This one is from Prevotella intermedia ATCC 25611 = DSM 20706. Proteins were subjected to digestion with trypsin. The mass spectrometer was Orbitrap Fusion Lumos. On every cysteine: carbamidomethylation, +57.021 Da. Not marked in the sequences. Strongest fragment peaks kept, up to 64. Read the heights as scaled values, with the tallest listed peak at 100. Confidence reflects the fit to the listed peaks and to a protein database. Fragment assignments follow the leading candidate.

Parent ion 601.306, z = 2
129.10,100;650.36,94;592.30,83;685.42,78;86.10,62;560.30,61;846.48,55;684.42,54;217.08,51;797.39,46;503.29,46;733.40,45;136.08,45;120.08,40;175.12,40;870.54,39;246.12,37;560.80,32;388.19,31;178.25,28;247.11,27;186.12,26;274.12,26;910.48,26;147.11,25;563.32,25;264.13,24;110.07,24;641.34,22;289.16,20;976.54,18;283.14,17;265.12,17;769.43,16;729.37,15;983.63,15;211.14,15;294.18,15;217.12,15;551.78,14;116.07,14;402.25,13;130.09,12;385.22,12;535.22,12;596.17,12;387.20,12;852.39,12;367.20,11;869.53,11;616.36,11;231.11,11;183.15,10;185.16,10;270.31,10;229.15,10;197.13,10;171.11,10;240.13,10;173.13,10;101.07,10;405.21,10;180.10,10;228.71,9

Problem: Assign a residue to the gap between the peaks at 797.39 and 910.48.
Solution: Gap of 113.09 observed, consistent with residue mass 113.08 for leucine or isoleucine (L/I).

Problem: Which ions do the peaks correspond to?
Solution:
imm L/I: 86.10
a1: 101.07
imm F: 120.08
imm Y: 136.08
y1: 175.12
a2: 264.13
b2-H2O: 274.12
y2: 289.16
y3-NH3: 385.22
b3-H2O: 387.20
b3-NH3: 388.19
y3: 402.25
b3: 405.21
y4: 503.29
b4-NH3: 535.22
precursor-H2O 2+: 592.30
y5: 650.36
y6-CH4SO: 733.40
y6: 797.39
y7-CH4SO: 846.48
y7: 910.48

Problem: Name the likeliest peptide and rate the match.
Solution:
- QYLM[Oxidation]FTLNR: 0.99